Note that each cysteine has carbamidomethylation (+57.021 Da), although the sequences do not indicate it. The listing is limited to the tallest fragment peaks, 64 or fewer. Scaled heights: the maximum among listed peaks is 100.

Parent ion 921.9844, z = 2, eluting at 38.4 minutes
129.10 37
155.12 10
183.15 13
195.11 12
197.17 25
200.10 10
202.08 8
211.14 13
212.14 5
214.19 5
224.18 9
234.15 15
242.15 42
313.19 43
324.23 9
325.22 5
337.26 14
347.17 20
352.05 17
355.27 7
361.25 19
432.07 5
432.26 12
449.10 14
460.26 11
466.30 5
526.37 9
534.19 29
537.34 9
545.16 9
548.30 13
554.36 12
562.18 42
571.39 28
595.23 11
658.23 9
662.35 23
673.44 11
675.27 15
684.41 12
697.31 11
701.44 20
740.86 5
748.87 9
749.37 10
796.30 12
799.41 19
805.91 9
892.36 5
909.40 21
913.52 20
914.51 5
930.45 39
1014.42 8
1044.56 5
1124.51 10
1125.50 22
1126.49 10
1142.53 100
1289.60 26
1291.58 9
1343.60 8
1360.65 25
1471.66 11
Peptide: KILQAFPDMHNSNISK
Probability: 0.99
Elemental formula: C81H131N23O24S
Calculated mass: 1841.9458 Da
Mass error: +4.6 ppm
Bond coverage: 10 of 15
Neutral mass: 1841.954 Da
Stretches of unproven order: K1-L3, P7-D8, S12-N13, S15-K16
Annotated peaks:
* 1142.53 = y10
* 313.19 = int LQA
* 242.15 = int LQ
* 930.45 = y8
* 129.10 = y1-H2O
* 1289.60 = y11
* 1360.65 = y12
* 662.35 = y6
* 1125.50 = y10-NH3
* 913.52 = b8
* 701.44 = b6
* 347.17 = int QAF
* 799.41 = y7
* 234.15 = y2
* 337.26 = b3-H2O
* 548.30 = y5
* 684.41 = b6-NH3
* 554.36 = b5
* 595.23 = int PDMHN
* 460.26 = int LQAF
* 1471.66 = y13-NH3
* 749.37 = b13^2 13C
* 200.10 = int QA
* 1124.51 = y10-H2O
* 748.87 = b13^2
* 224.18 = b2-H2O
* 526.37 = a5
* 537.34 = b5-NH3
* 1343.60 = y12-NH3
* 202.08 = int NS
* 355.27 = b3
* 466.30 = b4-NH3
* 214.19 = a2
* 1044.56 = b9

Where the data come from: Sample species: Homo sapiens. Peptides were generated by digestion with trypsin. For these spectra the fragmentation method was HCD.